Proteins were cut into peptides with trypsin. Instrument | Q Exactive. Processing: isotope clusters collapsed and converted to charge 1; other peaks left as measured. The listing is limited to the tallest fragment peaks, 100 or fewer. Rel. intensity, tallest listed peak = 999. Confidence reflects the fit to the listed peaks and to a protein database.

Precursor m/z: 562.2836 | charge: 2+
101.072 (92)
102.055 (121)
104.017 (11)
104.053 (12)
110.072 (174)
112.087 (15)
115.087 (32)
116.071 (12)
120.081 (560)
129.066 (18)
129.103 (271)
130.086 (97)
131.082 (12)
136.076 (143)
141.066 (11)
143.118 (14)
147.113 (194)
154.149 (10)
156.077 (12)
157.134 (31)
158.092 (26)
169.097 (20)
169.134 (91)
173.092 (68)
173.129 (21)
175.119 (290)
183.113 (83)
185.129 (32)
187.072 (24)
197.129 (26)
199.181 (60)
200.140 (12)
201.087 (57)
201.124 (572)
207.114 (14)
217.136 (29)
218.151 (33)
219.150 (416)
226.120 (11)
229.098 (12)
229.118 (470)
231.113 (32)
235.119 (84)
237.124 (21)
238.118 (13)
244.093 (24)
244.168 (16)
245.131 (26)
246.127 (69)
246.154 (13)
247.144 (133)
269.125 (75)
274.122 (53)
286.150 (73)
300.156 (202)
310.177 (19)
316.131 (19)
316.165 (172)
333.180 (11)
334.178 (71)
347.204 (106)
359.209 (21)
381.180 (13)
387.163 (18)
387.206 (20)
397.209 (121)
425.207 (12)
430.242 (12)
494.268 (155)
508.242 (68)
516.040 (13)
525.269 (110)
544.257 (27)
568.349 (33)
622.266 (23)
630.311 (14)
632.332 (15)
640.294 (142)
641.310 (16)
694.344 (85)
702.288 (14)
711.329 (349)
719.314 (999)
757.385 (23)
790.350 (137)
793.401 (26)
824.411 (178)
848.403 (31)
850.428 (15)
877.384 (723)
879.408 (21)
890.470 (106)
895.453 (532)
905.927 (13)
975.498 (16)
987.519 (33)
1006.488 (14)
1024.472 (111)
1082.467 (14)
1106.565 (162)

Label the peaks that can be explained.
147.113 y_1, 310.177 y_2, 397.209 y_3, 525.269 y_4, 640.294 y_5, 711.329 y_6, 824.411 y_7, 895.453 y_8, 229.118 b_2, 300.156 b_3, 129.103 y_1-18, 130.086 y_1-17, 508.242 y_4-17, 1006.488 y_9-18, 201.124 a_2, 101.072 immonium Q, 102.055 immonium E, 136.076 immonium Y

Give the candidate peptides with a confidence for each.
VEALADQSYK (confidence 99%)

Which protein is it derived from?
pyruvate dehydrogenase (acetyl-transferring) (Tb10.389.0890, Q388X3), residues 60 to 69.

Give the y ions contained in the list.
y1, y2, y3, y4, y5, y6, y7 and y8.